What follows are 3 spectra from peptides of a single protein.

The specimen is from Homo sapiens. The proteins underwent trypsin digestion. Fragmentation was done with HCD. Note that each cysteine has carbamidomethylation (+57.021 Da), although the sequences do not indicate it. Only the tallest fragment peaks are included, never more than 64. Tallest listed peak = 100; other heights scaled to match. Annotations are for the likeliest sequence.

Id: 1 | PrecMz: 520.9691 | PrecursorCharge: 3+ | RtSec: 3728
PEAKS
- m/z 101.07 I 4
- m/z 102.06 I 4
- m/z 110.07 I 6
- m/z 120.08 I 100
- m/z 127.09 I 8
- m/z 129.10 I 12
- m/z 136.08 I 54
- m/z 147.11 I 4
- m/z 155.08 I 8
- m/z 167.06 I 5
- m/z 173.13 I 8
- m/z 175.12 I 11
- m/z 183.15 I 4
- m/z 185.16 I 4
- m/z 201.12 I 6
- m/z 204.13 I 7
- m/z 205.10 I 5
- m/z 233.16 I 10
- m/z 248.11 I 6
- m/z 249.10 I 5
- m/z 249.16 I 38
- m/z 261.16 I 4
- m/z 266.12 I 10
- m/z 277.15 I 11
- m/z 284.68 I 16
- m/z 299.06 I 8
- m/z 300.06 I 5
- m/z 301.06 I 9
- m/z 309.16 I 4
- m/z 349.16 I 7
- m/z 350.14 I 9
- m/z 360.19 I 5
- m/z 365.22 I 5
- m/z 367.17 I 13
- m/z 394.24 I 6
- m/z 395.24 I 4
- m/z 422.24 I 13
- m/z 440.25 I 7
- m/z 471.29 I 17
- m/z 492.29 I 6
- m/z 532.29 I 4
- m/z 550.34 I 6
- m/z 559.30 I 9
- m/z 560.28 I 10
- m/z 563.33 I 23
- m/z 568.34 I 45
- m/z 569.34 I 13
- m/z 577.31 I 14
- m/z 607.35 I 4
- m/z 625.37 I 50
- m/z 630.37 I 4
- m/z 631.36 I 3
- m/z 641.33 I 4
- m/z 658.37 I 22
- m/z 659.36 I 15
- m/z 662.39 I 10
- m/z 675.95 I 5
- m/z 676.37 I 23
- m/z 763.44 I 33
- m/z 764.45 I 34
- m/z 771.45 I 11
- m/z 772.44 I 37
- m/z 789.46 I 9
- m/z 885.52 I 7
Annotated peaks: 101.07 [a1]; 110.07 [imm. H]; 120.08 [imm. F]; 127.09 [GP-CO internal]; 129.10 [y1-H2O]; 147.11 [y1]; 155.08 [GP internal]; 204.13 [y2]; 205.10 [FG internal]; 233.16 [LF-CO internal]; 248.11 [b2-H2O]; 249.10 [b2-NH3]; 261.16 [LF internal]; 266.12 [b2]; 284.68 [y6++]; 309.16 [GPPG internal]; 349.16 [b3-H2O]; 350.14 [b3-NH3]; 365.22 [PPGI internal]; 367.17 [b3]; 395.24 [b7++]; 422.24 [PPGIG internal]; 471.29 [y5]; 559.30 [b5-H2O]; 560.28 [b5-NH3]; 568.34 [y6]; 577.31 [b5]; 625.37 [y7]; 658.37 [b6-H2O]; 676.37 [b6]; 771.45 [b7-H2O]; 772.44 [y8]; 789.46 [b7]; 885.52 [y9]
Call: QHTPLVLFGPPGIGK (almost certain, 99%)

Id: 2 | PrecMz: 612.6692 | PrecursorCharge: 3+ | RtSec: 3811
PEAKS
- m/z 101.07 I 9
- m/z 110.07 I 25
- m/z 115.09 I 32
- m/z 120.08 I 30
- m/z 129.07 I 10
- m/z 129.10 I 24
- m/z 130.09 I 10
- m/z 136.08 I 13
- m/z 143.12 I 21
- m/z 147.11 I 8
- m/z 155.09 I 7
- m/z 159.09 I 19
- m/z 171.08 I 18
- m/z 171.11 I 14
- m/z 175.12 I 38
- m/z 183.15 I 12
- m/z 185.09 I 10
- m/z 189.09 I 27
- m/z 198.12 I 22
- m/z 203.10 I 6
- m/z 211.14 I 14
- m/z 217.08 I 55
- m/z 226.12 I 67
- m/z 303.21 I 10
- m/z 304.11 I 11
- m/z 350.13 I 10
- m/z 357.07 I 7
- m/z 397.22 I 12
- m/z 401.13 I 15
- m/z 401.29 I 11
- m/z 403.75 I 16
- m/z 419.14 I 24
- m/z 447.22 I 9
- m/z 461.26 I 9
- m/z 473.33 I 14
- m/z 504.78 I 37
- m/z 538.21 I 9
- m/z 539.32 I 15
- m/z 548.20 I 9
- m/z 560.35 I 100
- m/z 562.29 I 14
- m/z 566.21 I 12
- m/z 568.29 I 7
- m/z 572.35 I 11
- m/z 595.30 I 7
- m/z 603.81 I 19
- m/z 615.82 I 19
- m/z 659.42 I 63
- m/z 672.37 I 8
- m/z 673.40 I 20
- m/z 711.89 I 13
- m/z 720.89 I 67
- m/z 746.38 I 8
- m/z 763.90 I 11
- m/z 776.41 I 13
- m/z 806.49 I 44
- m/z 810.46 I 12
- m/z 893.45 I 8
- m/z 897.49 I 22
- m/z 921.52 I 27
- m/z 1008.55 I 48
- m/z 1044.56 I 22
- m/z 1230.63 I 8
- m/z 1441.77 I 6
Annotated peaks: 101.07 [imm. Q]; 110.07 [imm. H]; 120.08 [imm. F]; 143.12 [a2]; 159.09 [imm. W]; 171.11 [b2]; 175.12 [y1]; 397.22 [y7-NH3++]; 572.35 [y5]; 615.82 [y10++]; 672.37 [y11++]; 673.40 [y6]; 711.89 [y12-H2O++]; 720.89 [y12++]; 776.41 [y13-NH3++]; 810.46 [y7]; 897.49 [y8]; 1044.56 [y9]; 1230.63 [y10]
Call: VAPQPLWFSHTVANLR (almost certain, 99%)

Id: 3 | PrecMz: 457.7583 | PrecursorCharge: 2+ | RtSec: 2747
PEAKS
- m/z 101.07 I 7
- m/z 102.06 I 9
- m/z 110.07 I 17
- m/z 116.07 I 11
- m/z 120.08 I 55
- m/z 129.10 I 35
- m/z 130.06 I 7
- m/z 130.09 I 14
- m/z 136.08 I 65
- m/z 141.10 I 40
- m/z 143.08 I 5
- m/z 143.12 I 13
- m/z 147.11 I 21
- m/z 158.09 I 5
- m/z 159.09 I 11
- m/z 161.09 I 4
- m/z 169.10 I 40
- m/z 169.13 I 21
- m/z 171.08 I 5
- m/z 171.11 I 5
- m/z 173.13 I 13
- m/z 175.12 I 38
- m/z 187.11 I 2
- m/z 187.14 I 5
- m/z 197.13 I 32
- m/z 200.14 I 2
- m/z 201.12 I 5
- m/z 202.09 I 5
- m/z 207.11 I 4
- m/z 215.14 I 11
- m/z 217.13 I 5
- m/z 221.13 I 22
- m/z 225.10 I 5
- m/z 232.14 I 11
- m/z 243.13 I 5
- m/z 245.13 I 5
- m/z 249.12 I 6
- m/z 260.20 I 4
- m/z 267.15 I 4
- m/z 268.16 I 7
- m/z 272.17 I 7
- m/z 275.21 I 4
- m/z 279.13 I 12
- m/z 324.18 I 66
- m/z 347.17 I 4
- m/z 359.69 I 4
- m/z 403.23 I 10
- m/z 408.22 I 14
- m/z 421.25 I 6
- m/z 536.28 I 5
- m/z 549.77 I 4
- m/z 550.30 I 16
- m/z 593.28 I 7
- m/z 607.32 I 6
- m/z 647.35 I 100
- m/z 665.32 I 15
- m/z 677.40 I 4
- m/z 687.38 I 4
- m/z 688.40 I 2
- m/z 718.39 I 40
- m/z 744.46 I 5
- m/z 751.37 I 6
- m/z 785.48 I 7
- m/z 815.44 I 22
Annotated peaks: 120.08 [imm. F]; 141.10 [PA-CO internal]; 158.09 [y1-NH3]; 169.10 [PA internal]; 169.13 [a2]; 175.12 [y1]; 197.13 [b2]; 217.13 [PF-CO internal]; 245.13 [PF internal]; 268.16 [b3]; 324.18 [y5++]; 359.69 [y6++]; 403.23 [y3]; 408.22 [y7++]; 550.30 [y4]; 647.35 [y5]; 718.39 [y6]; 815.44 [y7]
Call: VPAPFLDR (almost certain, 99%)

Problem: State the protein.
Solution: NACHT domain- and WD repeat-containing protein 1 (NWD1, Q149M9).